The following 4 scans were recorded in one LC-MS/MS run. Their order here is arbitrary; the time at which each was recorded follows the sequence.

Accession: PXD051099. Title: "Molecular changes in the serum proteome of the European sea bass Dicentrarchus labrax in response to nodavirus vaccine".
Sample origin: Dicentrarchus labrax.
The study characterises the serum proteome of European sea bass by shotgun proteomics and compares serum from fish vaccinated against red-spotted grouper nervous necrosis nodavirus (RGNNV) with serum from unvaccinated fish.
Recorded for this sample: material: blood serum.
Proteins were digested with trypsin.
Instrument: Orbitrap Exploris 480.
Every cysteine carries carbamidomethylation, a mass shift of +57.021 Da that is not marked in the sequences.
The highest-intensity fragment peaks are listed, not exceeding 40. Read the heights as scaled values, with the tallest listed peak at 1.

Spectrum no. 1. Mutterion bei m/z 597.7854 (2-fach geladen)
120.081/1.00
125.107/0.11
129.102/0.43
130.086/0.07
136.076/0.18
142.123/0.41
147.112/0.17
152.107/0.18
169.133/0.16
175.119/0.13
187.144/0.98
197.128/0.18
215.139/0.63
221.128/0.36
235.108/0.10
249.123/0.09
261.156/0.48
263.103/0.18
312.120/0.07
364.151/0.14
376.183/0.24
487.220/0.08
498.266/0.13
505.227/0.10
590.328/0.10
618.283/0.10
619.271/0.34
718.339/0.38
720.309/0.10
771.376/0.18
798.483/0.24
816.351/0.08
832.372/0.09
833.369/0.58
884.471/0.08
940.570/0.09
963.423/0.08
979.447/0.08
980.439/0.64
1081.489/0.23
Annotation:
imm. F 120.081
y1-H2O 129.102
y1-NH3 130.086
y1 147.112
a2 187.144
b2-H2O 197.128
b2 215.139
internal TF-CO 221.128
internal FD-CO 235.108
internal TF 249.123
y2 261.156
internal FD 263.103
internal TFD 364.151
y3 376.183
y4-H2O 487.220
y4 505.227
y5 619.271
y6 718.339
y7-NH3 816.351
y7 833.369
y8-NH3 963.423
y8 980.439
y9 1081.489
Proposed sequence: LTFDVNQ[Deamidated]DNK [85%] or LTFDVN[Deamidated]QDNK [10%]
Retention time: 43.1 min

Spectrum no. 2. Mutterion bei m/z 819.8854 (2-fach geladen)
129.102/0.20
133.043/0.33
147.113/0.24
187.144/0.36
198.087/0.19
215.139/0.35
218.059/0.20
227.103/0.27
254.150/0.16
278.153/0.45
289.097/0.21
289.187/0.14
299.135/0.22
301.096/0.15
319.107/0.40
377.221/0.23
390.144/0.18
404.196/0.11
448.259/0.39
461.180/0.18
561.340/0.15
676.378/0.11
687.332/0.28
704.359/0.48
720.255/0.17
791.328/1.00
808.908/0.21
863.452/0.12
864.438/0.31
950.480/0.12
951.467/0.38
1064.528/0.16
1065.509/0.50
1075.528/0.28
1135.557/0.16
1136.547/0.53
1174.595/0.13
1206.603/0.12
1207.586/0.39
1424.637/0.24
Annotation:
y1-H2O 129.102
imm. C(cam) 133.043
y1 147.113
a2 187.144
b2 215.139
internal GC 218.059
b3-H2O 254.150
y2 278.153
internal GCA 289.097
internal TGC-H2O 301.096
internal TGC 319.107
y3 377.221
internal TGCA 390.144
y4 448.259
y5 561.340
y6 676.378
y8 864.438
y9 951.467
y10 1065.509
y11 1136.547
y12 1207.586
y14 1424.637
Proposed sequence: ITGCAANSGMN[Deamidated]IAVMK [95%]
Retention time: 53.2 min

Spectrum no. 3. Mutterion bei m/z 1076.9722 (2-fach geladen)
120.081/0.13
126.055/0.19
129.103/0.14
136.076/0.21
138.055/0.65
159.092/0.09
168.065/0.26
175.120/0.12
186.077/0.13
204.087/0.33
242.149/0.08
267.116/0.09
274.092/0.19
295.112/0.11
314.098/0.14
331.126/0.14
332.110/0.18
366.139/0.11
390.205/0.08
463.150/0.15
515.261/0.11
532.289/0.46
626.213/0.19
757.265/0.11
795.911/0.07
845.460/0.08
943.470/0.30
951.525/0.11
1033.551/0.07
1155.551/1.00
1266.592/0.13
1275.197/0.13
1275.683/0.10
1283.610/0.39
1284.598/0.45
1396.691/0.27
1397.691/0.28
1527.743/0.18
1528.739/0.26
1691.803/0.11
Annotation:
imm. F 120.081
imm. Y 136.076
y1 175.120
internal IQ 242.149
internal MY-CO 267.116
internal MY 295.112
b3-H2O 314.098
b3 332.110
b4 463.150
y4-NH3 515.261
y4 532.289
b5 626.213
y7 943.470
y9 1155.551
y10-NH3 1266.592
y10 1283.610
y11 1396.691
y11 isotope 1397.691
y12 1527.743
y12 isotope 1528.739
Proposed sequence: DSQ[Deamidated]MYMIQPDTFYPPYR [95%]
Retention time: 93.4 min

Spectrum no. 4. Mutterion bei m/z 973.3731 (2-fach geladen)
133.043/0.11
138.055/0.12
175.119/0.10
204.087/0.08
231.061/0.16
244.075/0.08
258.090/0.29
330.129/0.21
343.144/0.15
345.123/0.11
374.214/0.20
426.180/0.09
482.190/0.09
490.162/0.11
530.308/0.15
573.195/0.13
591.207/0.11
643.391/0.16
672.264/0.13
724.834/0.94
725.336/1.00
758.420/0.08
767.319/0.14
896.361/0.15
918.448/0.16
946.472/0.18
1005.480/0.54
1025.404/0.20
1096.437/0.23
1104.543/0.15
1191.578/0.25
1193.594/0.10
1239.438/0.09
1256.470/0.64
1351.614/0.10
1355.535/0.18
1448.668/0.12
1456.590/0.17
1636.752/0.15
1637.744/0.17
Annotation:
imm. C(cam) 133.043
b2 231.061
b3 330.129
b4 490.162
b5-H2O 573.195
b5 591.207
b6-H2O 672.264
y6 767.319
y7 896.361
y8 1025.404
y9 1096.437
y10-NH3 1239.438
y10 1256.470
y11 1355.535
y12 1456.590
Proposed sequence: N[Deamidated]DVCTVCAEENCSMQK [98%]
Retention time: 42.0 min